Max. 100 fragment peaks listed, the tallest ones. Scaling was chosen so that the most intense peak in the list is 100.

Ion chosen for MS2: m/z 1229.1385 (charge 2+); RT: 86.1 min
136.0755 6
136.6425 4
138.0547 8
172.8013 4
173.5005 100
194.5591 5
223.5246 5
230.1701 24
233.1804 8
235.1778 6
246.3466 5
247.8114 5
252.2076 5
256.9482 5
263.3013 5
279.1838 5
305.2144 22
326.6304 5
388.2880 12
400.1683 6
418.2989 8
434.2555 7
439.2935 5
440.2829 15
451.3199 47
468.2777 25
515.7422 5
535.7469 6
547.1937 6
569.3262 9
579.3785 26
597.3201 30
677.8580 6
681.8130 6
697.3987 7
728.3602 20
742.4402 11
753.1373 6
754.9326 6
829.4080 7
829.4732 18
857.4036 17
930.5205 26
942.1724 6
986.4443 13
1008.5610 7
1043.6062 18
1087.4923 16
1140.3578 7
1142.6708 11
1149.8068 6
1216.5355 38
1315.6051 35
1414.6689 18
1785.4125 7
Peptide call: (+304.21)-YEMEETEVVITSYQK(+304.21) [99%]
Calculated mass: 2456.2642 Da | Matched intensity: 57% | Backbone bonds with an ion: 14 of 14 | Source protein: Non-muscle caldesmon (Cald1, Q62736) | Protein positions: 154-168 | Neutral mass: 2456.262 Da | Stretches of unproven order: none
Assigned peaks: y1 451.32 | b7 1216.54 | b8 1315.61 | b2 597.32 | y5 930.52 | y2 579.38 | b1 468.28 | tag ion 305.21 | b3 728.36 | y4 829.47 | b9 1414.67 | y6 1043.61 | b4 857.40 | b6 1087.49 | a1 440.28 | b5 986.44 | y3 742.44 | y7 1142.67 | a2 569.33 | a4 829.41 | imm. Y 136.08

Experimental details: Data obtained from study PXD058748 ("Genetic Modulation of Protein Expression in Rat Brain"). Sample species: Rattus norvegicus. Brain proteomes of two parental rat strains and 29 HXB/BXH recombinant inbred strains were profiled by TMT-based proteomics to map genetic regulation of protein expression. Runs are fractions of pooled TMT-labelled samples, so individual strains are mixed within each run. The sample: material: whole brain. Proteolysis was carried out with trypsin. How were the spectra acquired? On Orbitrap Fusion, using HCD.